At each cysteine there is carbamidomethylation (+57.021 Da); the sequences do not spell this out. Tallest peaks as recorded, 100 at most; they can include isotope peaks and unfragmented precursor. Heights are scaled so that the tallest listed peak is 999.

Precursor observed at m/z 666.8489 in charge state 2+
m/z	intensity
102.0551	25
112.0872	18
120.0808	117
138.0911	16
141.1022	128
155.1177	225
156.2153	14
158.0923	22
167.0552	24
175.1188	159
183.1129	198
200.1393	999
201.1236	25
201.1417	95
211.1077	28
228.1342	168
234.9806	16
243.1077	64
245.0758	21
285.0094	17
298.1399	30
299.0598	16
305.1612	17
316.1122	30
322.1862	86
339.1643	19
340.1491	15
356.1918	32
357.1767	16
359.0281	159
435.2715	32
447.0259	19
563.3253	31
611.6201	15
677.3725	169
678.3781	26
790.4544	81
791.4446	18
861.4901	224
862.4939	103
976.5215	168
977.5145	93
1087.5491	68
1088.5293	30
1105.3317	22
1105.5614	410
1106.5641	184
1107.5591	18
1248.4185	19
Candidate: NIEDALNQLFR
Chance of being right: 0.99
Molecular formula: C58H93N17O19 | Error: -0.1 ppm | Intensity explained: 77% | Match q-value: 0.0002 | Neutral mass: 1331.683 Da | Order taken from the database: N1-I2
Labelled peaks:
102.0551: imm E
112.0872: imm R-NH3
120.0808: imm F
158.0923: y1-NH3
175.1188: y1
200.1393: a2
201.1417: a2 isotope
211.1077: b2-NH3
228.1342: b2
243.1077: internal NQ
245.0758: internal ED
305.1612: y2-NH3
316.1122: internal EDA
322.1862: y2
339.1643: b3-H2O
340.1491: b3-NH3
356.1918: internal LNQ
357.1767: b3
435.2715: y3
563.3253: y4
677.3725: y5
678.3781: y5 isotope
790.4544: y6
861.4901: y7
862.4939: y7 isotope
976.5215: y8
1087.5491: y9-H2O
1088.5293: y9-NH3
1105.5614: y9
1106.5641: y9 isotope
1107.5591: y9 2nd isotope

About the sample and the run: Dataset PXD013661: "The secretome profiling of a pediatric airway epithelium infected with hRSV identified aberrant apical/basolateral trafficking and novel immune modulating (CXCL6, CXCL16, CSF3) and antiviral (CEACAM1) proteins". The analysed material came from Homo sapiens. Secretome of well-differentiated pediatric bronchial epithelial cultures was profiled after hRSV infection or mock infection. Apical and basolateral secretions were collected at 96 hours post-infection from cultures of three donors and compared by label-free proteomics. Sample conditions: material: well-differentiated pediatric bronchial epithelial cell culture secretome; time: 96 hours post-infection. Protein digestion was performed with trypsin. Mass spectrometer Q Exactive, fragmentation HCD.